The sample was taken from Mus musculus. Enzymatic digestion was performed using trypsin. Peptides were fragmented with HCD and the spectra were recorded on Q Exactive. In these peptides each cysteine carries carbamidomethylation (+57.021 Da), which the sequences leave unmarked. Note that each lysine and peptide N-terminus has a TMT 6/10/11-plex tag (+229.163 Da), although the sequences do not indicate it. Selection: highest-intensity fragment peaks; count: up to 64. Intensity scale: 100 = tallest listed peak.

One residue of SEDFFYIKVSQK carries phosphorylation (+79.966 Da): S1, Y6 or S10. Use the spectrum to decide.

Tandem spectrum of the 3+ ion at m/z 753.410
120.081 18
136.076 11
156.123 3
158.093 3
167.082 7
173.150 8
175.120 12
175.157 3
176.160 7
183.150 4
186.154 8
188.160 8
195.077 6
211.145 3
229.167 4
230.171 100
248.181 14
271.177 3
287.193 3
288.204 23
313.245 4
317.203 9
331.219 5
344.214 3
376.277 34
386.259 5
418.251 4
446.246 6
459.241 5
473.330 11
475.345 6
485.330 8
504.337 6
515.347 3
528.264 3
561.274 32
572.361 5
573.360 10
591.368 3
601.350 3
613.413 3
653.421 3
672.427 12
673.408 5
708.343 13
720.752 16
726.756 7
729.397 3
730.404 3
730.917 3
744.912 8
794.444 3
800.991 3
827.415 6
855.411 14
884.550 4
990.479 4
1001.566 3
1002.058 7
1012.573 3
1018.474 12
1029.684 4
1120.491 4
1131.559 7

S10 is the site: SEDFFYIKVS[Phospho]QK. S10, not Y6, is consistent with b8++ at 744.912, b6 at 1018.474 and b7 at 1131.559. For b3 at 561.274, b4 at 708.343 and b5 at 855.411, S10 gives a match and placement on S1 gives none.

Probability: 0.99
Peak assignments: 120.081: Imm-F, 136.076: Imm-Y, 230.171: cleaved tag, 317.203: b1, 376.277: y1, 418.251: a2, 446.246: b2, 504.337: y2, 515.347: y5-H3PO4++, 561.274: b3, 573.360: y3-H3PO4, 653.421: y7-H3PO4++, 672.427: y4-H3PO4, 708.343: b4, 720.752: p-H3PO4+++, 744.912: b8++, 794.444: b9++, 827.415: a5, 855.411: b5, 990.479: a6, 1018.474: b6, 1029.684: y5-H3PO4, 1131.559: b7